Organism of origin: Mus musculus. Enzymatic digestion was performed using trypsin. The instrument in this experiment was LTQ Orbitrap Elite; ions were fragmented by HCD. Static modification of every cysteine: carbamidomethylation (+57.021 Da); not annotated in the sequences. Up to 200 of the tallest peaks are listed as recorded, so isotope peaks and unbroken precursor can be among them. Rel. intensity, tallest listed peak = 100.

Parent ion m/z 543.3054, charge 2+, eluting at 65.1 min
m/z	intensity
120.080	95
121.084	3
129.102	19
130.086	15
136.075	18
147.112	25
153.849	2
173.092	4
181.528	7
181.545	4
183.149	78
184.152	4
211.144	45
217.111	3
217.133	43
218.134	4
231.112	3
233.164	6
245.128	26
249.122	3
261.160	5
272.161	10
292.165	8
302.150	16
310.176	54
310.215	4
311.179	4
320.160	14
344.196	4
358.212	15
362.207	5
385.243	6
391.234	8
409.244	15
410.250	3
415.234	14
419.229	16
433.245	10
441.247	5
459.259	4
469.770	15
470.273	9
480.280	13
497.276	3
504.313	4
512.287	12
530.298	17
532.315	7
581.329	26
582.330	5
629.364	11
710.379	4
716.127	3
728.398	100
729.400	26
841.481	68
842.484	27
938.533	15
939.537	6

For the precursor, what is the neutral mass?
1084.596 Da. Working: subtract the proton mass 1.00728 from the m/z, then multiply by 2.

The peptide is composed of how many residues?
A total of 9 residues.

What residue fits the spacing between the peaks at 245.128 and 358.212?
It works out to 113.084, which fits leucine or isoleucine (L/I) (residue mass 113.084).

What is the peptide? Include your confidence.
FPLFTAVYK
Confidence in the match: 99%

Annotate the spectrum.
120.080 (imm(F)) | 121.084 (imm(F) iso1) | 129.102 (y1-H2O) | 130.086 (y1-NH3) | 136.075 (imm(Y)) | 147.112 (y1) | 173.092 (int. TA) | 183.149 (int. PL-CO) | 184.152 (int. PL-CO iso1) | 211.144 (int. PL) | 217.133 (a2) | 218.134 (a2 iso1) | 231.112 (int. FT-H2O) | 233.164 (int. LF-CO) | 245.128 (b2) | 249.122 (int. FT) | 261.160 (int. LF) | 272.161 (int. TAV) | 292.165 (y2-H2O) | 302.150 (int. FTA-H2O) | 310.176 (y2) | 311.179 (y2 iso1) | 320.160 (int. FTA) | 344.196 (int. LFT-H2O) | 358.212 (b3) | 362.207 (int. LFT) | 391.234 (y3-H2O) | 409.244 (y3) | 410.250 (y3 iso1) | 419.229 (int. FTAV) | 433.245 (int. LFTA) | 459.259 (int. PLFT) | 469.770 (y8 2+) | 470.273 (y8 2+ iso1) | 480.280 (y4) | 530.298 (int. PLFTA) | 581.329 (y5) | 582.330 (y5 iso1) | 629.364 (int. PLFTAV) | 710.379 (y6-H2O) | 728.398 (y6) | 729.400 (y6 iso1) | 841.481 (y7) | 842.484 (y7 iso1) | 938.533 (y8) | 939.537 (y8 iso1)